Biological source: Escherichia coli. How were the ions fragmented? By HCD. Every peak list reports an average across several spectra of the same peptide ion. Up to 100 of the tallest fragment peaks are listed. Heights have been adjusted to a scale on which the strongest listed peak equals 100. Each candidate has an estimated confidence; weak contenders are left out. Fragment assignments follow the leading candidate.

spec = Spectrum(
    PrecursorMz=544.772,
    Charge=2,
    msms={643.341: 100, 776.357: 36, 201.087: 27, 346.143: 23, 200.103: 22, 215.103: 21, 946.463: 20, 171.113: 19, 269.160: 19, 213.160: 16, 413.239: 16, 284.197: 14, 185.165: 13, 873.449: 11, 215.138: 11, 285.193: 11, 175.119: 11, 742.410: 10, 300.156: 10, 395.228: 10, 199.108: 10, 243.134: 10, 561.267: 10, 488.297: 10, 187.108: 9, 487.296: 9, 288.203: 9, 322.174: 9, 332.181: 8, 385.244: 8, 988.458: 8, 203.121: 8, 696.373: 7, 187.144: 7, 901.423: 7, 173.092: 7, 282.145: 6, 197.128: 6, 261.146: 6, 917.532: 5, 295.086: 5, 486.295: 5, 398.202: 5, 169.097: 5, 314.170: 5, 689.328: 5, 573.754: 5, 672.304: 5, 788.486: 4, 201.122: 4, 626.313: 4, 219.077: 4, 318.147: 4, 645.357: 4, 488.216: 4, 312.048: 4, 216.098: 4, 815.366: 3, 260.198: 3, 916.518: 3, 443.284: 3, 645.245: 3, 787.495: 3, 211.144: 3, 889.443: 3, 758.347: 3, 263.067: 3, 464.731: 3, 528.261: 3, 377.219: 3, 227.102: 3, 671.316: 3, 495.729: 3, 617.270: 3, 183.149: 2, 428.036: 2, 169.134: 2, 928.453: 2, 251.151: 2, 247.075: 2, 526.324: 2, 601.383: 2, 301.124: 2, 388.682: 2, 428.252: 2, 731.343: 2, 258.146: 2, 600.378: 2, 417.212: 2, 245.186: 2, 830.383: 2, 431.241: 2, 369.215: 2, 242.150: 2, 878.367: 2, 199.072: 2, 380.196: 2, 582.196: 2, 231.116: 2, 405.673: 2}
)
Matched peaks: 269.160 (y2); 398.202 (y3); 561.267 (y4); 689.328 (y5); 776.357 (y6); 388.682 (y6^2); 889.443 (y7); 946.463 (y8); 200.103 (b3); 251.151 (y2-H2O); 380.196 (y3-H2O); 671.316 (y5-H2O); 672.304 (y5-NH3); 758.347 (y6-H2O); 928.453 (y8-H2O); 464.731 (y8-H2O^2)
Proposed sequence: AAGLSQYEHL
Certainty: secure
Other contenders: nothing close
Matched intensity: 19%
Order not shown by the fragments: H9-L10